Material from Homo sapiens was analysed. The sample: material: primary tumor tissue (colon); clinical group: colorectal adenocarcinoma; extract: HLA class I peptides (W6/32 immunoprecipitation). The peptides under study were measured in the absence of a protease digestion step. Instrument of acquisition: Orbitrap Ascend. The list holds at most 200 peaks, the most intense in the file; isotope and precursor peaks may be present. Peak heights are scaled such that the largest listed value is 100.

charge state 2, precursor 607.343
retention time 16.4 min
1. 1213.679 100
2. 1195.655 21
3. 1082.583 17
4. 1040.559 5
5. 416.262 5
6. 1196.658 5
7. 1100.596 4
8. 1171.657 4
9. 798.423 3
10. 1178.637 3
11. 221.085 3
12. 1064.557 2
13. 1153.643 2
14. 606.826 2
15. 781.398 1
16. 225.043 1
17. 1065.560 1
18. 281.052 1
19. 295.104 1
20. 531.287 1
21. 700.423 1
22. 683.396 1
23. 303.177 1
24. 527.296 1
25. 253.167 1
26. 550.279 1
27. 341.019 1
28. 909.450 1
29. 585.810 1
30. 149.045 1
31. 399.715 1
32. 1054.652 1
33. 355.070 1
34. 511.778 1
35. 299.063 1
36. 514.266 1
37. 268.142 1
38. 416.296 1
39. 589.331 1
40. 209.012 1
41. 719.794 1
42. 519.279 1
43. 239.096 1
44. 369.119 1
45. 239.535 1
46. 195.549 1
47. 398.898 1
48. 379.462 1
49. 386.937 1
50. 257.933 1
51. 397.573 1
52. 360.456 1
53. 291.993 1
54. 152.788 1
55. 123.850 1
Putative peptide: IRQERDQRL
Posterior probability: 0.90
Mods: none | Molecular formula: C49H88N20O16 | Calculated monoisotopic mass: 1212.6687 Da | Bond coverage: 5 of 8 | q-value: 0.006 | Source protein: DnaJ homolog subfamily C member 17 (DNAJC17, Q9NVM6) | Species: Homo sapiens | Observed mass: 1212.671 Da | Order not shown by the fragments: R2-E4, Q7-R8
Peak assignments:
| m/z | ion |
|---|---|
| 416.262 | y(3) |
| 531.287 | y(4) |
| 1100.596 | y(8) |
| 527.296 | b(4) |
| 683.396 | b(5) |
| 798.423 | b(6) |
| 399.715 | b(6) 2+ |
| 1082.583 | b(8) |
| 514.266 | y(4)-NH3 |
| 253.167 | b(2)-NH3 |
| 781.398 | b(6)-NH3 |
| 909.450 | b(7)-NH3 |
| 1064.557 | b(8)-H2O |
| 1213.679 | prec |
| 1065.560 | b(8)-H2O 13C |